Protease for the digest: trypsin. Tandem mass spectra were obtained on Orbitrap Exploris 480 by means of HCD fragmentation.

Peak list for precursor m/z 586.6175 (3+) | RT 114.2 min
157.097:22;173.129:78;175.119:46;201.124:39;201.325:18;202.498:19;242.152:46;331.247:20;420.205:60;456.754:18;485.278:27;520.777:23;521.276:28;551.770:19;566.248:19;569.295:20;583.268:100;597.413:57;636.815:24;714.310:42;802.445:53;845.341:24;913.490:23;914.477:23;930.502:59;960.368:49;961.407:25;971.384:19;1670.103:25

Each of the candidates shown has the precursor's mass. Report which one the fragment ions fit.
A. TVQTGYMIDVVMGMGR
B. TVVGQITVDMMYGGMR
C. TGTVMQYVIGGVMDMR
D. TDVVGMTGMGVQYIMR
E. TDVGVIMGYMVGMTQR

Best fit: B

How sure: 0.99
Fragment ions: 175.119 y1 +R | 420.205 y4 +GGM | 583.268 y5 +Y | 714.310 y6 +M | 845.341 y7 +M | 960.368 y8 +D | 201.124 b2 +TV | 485.278 b5 +VGQ | 913.490 b9 | 566.248 y5-NH3 | 173.129 a2 | 157.097 internal-VG | 242.152 internal-QI